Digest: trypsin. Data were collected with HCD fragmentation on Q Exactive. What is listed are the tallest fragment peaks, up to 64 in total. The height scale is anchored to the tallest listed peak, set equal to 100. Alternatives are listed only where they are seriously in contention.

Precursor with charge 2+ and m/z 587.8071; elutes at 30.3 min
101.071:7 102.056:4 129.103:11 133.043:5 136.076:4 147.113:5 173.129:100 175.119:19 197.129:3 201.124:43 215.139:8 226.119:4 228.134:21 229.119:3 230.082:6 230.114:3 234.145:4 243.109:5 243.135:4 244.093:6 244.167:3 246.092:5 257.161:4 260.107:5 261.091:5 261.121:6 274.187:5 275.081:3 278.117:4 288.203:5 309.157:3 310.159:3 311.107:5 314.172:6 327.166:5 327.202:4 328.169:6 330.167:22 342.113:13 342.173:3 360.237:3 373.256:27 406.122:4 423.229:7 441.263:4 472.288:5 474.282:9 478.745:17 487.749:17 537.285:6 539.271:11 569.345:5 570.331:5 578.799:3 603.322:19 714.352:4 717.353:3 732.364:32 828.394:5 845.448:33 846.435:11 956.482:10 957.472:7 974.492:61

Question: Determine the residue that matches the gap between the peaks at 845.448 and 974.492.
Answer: The two peaks differ by 129.044; this matches glutamate (E), residue mass 129.043.

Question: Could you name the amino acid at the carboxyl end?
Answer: K, that is, lysine.

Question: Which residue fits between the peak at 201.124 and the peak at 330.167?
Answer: The spacing of 129.043 matches glutamate (E), whose residue mass is 129.043.

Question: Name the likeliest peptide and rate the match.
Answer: TVELEENGRK, probability 99%

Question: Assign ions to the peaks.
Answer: Imm-E (102.06), y1-18 (129.10), y1 (147.11), a2 (173.13), b2 (201.12), int. EL-28 (215.14), int. VE (229.12), int. EL (243.14), int. EN (244.09), b3 (330.17), y3 (360.24), y7(2+) (423.23), y4 (474.28), y8-18(2+) (478.75), y8(2+) (487.75), y9(2+) (537.29), precursor-18(2+) (578.80), y5 (603.32), y6-18 (714.35), y6 (732.36), y7 (845.45), y8-18 (956.48), y8-17 (957.47), y8 (974.49)

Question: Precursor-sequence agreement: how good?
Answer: A theoretical m/z of 587.8068 puts the error at +0.6 ppm.

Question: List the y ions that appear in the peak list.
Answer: y1, y3, y4, y5, y6, y7, y8 and y9.